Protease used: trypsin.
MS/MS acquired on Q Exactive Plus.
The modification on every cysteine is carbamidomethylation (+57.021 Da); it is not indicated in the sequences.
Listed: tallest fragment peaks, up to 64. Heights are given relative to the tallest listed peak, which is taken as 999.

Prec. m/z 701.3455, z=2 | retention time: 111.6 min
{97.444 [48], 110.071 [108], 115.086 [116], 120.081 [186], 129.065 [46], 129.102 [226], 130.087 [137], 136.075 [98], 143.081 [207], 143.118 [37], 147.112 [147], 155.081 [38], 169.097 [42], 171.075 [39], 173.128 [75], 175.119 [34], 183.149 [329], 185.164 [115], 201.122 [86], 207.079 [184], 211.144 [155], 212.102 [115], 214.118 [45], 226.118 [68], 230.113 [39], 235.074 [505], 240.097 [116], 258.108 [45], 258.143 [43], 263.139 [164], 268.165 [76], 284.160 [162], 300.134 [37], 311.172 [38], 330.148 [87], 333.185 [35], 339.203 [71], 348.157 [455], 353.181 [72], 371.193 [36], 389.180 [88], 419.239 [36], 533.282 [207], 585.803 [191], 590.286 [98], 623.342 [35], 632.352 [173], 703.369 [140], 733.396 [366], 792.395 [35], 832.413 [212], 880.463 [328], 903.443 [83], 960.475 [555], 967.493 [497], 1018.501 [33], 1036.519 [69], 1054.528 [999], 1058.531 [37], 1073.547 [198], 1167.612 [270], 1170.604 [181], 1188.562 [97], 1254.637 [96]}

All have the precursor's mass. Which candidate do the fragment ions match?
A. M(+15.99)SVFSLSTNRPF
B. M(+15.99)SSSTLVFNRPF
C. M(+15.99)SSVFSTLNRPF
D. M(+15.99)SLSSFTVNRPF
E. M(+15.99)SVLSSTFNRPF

D: M(+15.99)SLSSFTVNRPF.

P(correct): 99%
Labelled peaks: 263.139 -> y2 | 419.239 -> y3 | 533.282 -> y4 | 632.352 -> y5 | 733.396 -> y6 | 880.463 -> y7 | 967.493 -> y8 | 1054.528 -> y9 | 1167.612 -> y10 | 1254.637 -> y11 | 235.074 -> b2 | 348.157 -> b3 | 1036.519 -> y9-H2O | 171.075 -> b2-CH4SO | 284.160 -> b3-CH4SO | 330.148 -> b3-H2O | 371.193 -> b4-CH4SO | 207.079 -> a2 | 173.128 -> SL-CO internal | 201.122 -> SL internal | 214.118 -> VN internal | 120.081 -> F immonium